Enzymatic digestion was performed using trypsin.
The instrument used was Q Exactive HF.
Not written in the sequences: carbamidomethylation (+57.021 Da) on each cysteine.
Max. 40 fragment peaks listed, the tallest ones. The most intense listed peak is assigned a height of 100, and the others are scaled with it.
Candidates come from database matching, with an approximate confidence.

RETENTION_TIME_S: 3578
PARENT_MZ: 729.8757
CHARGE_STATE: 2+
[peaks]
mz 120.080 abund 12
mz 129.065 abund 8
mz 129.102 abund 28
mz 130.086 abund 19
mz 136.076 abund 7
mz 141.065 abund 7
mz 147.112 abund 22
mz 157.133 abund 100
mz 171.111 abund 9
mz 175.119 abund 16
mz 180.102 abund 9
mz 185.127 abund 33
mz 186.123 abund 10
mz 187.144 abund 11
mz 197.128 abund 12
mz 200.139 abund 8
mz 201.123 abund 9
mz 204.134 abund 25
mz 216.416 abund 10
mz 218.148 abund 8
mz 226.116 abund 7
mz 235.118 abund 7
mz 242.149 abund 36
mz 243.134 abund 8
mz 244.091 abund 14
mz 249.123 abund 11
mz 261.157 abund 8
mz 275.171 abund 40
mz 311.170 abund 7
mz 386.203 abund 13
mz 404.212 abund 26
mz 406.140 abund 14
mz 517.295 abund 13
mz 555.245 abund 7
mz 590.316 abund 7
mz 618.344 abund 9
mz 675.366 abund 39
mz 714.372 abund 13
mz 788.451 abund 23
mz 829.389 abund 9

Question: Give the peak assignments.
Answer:
* 147.112 = y1+ +K
* 204.134 = y2+ +G
* 275.171 = y3+ +A
* 404.212 = y4+ +E
* 517.295 = y5+ +I
* 618.344 = y6+ +T
* 675.366 = y7+ +G
* 788.451 = y8+ +L
* 185.127 = b2+ +AI
* 242.149 = b3+ +G
* 129.102 = y1-H2O+
* 130.086 = y1-NH3+
* 186.123 = y2-H2O+
* 386.203 = y4-H2O+
* 157.133 = a2+
* 129.065 = internal GA
* 171.111 = internal IG
* 243.134 = internal EL
* 244.091 = internal NE

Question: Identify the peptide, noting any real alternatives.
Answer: AIGADNELGTIEAGK
Conf.: secure, 99%

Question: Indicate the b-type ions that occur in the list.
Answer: b2 and b3.

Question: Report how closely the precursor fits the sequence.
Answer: Since the calculated m/z is 729.8754, the error works out to +0.5 ppm.

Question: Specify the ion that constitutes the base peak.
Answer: The m/z 157.133 peak is a2+, meaning the first 2 residues (AI), charge 1+, minus CO.